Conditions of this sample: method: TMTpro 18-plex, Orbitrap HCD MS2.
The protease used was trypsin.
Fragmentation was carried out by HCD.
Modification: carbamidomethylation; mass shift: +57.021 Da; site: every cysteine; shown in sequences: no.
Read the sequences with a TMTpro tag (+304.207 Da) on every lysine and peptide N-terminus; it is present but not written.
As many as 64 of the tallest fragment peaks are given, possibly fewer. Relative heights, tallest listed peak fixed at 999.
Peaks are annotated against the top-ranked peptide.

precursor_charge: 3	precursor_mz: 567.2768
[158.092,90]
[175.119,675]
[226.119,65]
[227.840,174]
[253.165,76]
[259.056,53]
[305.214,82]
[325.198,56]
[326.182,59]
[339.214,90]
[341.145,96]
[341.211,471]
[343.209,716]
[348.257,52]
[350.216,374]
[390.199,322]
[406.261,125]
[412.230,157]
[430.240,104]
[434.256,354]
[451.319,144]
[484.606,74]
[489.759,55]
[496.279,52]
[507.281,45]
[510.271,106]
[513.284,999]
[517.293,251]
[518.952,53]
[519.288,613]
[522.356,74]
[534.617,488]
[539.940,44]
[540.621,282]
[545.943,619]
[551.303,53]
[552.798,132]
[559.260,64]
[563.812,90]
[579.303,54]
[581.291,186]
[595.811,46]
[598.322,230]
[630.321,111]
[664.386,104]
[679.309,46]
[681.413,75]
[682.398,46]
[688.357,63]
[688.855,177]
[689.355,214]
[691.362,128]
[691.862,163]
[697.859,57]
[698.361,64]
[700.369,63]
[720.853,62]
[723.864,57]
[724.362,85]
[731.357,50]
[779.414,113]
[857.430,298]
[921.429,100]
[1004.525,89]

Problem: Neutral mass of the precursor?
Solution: That works out to 1698.809 Da: (m/z − 1.00728) × 3.

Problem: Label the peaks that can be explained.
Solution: 175.12 is y1, 343.21 is y3, 390.20 is y6^2, 434.26 is b1, 581.29 is b2, 921.43 is b5, 595.81 is b7^2, 679.31 is b8^2, 158.09 is y1-NH3, 325.20 is y3-H2O, 326.18 is y3-NH3, 412.23 is y4-H3PO4, 681.41 is y6-H3PO4, 341.21 is y6-H3PO4^2, 517.29 is b2-CH4SO, 857.43 is b5-CH4SO, 630.32 is b8-H3PO4^2, 406.26 is a1, 534.62 is prec-H3PO4^3, 545.94 is prec-CH4SO^3, 341.15 is internal PQD, 305.21 is tag ion

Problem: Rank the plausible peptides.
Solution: EM[Oxidation]PQDLRS[Phospho]PAR - 99%

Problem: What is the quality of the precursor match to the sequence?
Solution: Theory gives m/z 567.2768; the error is then 0.0 ppm.